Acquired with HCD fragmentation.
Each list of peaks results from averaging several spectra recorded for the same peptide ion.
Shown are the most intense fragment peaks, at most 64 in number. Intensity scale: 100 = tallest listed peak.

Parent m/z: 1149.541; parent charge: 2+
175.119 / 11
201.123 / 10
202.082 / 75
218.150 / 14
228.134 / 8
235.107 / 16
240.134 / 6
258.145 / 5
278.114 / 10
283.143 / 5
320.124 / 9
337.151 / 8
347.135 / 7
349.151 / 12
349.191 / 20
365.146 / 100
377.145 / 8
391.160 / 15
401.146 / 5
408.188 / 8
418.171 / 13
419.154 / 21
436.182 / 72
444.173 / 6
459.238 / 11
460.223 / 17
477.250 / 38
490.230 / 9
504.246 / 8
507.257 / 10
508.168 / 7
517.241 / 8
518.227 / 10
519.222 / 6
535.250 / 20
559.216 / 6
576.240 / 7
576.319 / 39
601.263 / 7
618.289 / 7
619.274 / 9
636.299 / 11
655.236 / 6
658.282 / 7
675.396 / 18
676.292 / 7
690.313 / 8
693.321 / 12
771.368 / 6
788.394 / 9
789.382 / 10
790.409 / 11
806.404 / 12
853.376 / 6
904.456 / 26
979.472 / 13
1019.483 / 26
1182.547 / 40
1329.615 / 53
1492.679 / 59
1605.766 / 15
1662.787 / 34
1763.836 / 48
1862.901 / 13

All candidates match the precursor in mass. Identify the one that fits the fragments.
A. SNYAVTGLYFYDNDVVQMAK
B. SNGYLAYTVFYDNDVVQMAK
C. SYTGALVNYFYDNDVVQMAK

Candidate A.

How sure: high, 99%
Interpreted peaks: 218.150 -> y2 | 349.191 -> y3 | 477.250 -> y4 | 576.319 -> y5 | 790.409 -> y7 | 904.456 -> y8 | 1019.483 -> y9 | 1182.547 -> y10 | 1329.615 -> y11 | 1492.679 -> y12 | 1605.766 -> y13 | 1662.787 -> y14 | 1763.836 -> y15 | 1862.901 -> y16 | 202.082 -> b2 | 365.146 -> b3 | 436.182 -> b4 | 535.250 -> b5 | 636.299 -> b6 | 693.321 -> b7 | 806.404 -> b8 | 201.123 -> y2-17 | 459.238 -> y4-18 | 460.223 -> y4-17 | 347.135 -> b3-18 | 418.171 -> b4-18 | 419.154 -> b4-17 | 517.241 -> b5-18 | 518.227 -> b5-17 | 618.289 -> b6-18 | 619.274 -> b6-17 | 676.292 -> b7-17 | 788.394 -> b8-18 | 789.382 -> b8-17 | 337.151 -> a3 | 408.188 -> a4 | 507.257 -> a5 | 228.134 -> int. VQ | 235.107 -> int. YA | 240.134 -> int. VTG-18 | 258.145 -> int. VTG | 278.114 -> int. NY | 349.151 -> int. NYA | 444.173 -> int. DNDV | 508.168 -> int. YDND | 519.222 -> b5-17 isotope